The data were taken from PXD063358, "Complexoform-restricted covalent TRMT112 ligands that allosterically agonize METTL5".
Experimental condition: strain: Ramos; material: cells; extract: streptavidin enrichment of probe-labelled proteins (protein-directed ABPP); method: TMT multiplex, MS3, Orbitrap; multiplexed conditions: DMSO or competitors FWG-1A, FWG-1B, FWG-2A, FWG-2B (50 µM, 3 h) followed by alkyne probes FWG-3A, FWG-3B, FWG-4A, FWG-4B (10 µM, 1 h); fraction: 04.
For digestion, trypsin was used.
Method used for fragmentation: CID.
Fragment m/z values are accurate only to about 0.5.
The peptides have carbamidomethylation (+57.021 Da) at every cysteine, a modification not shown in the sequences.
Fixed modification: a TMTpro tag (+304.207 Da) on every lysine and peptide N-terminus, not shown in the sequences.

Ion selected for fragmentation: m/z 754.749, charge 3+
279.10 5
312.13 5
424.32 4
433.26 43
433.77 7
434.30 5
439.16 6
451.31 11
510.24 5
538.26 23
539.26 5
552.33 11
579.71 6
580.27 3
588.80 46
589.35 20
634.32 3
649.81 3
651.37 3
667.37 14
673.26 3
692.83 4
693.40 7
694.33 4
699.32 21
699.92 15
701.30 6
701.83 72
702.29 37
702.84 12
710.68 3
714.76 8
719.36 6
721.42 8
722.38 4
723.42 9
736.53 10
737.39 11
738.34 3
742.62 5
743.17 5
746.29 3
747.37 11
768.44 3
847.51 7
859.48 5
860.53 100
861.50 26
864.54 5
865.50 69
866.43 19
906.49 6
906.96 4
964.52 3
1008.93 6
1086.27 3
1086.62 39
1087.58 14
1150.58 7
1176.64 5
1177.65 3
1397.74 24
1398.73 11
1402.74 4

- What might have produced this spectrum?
  1. EEALLPEPDVPTDTK, 0.99

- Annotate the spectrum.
  433.26 is y_1-H2O or y_5^2, 451.31 is y_1, 552.33 is y_2, 588.80 is y_8^2, 634.32 is b_3, 649.81 is b_9^2, 667.37 is y_3, 692.83 is y_10-H2O^2, 699.32 is b_10^2, 701.83 is y_10^2, 747.37 is b_4, 768.44 is y_4, 860.53 is b_5, 861.50 is b_5 M+1, 865.50 is y_5, 866.43 is y_5 M+1, 964.52 is y_6, 1086.62 is b_7, 1087.58 is b_7 M+1, 1176.64 is y_8, 1177.65 is y_8 M+1, 1397.74 is b_10, 1398.73 is b_10 M+1, 1402.74 is y_10

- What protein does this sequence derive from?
  Transcription regulator protein BACH2 (BACH2, Q9BYV9), residues 203 to 217.

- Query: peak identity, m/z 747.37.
  Ion b_4 is the peak at m/z 747.37: the first 4 residues (EEAL), charge 1+.